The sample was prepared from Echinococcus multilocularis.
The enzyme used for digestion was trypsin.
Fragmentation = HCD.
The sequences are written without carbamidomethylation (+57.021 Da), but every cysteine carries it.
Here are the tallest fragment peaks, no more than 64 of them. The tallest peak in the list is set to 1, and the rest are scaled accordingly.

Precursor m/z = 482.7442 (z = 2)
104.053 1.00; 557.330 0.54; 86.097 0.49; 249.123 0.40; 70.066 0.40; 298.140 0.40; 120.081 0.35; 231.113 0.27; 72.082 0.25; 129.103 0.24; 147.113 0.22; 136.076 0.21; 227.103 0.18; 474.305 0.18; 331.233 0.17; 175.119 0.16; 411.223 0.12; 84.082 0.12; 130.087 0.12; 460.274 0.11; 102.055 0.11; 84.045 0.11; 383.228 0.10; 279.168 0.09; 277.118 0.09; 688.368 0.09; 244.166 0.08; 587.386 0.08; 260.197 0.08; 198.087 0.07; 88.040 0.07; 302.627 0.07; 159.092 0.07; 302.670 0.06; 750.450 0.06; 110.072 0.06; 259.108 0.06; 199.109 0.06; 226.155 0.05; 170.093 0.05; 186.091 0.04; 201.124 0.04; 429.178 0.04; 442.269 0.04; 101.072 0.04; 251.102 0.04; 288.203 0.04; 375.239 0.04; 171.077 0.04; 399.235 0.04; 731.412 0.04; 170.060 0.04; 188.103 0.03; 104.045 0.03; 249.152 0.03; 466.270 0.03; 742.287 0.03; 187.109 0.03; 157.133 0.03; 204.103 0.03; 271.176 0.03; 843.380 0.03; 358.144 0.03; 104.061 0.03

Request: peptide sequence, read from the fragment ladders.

The precursor m/z of 482.7442 at charge 2+ translates to a neutral mass of 963.474 Da.

In the y series, reading runs from the C-terminus and begins at water plus a proton (19.018):
y1 147.113: +128.095 = K
y2 260.197: +113.084 = L/I
y3 331.233: +71.036 = A
y4 460.274: +129.041 = E
y5 557.330: +97.056 = P
y6 688.368: +131.038 = M
Intact peptide (MH+) less the final y ion: 276.11 = a gap consistent with E + F

From these steps alone: [276.11]MPEALK. L is written for L/I.

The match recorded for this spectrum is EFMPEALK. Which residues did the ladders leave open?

276.11: EF, 276.111 by calculation
The whole peptide comes to 963.474 Da, against 963.474 measured.

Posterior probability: 0.99
Annotation: P immonium = 70.07 | E-H2O immonium = 84.05 | K-NH3 immonium = 84.08 | L/I immonium = 86.10 | a1 = 102.06 | M immonium = 104.05 | F immonium = 120.08 | y1-H2O = 129.10 | y1-NH3 = 130.09 | y1 = 147.11 | int(PE-CO) = 199.11 | int(PE) = 227.10 | a2 = 249.12 | b2-H2O = 259.11 | y2 = 260.20 | b2 = 277.12 | y5^2 = 279.17 | int(PEA) = 298.14 | y3 = 331.23 | int(MPE) = 358.14 | int(PEAL) = 411.22 | int(MPEA) = 429.18 | y4-H2O = 442.27 | y4 = 460.27 | y5 = 557.33 | y6 = 688.37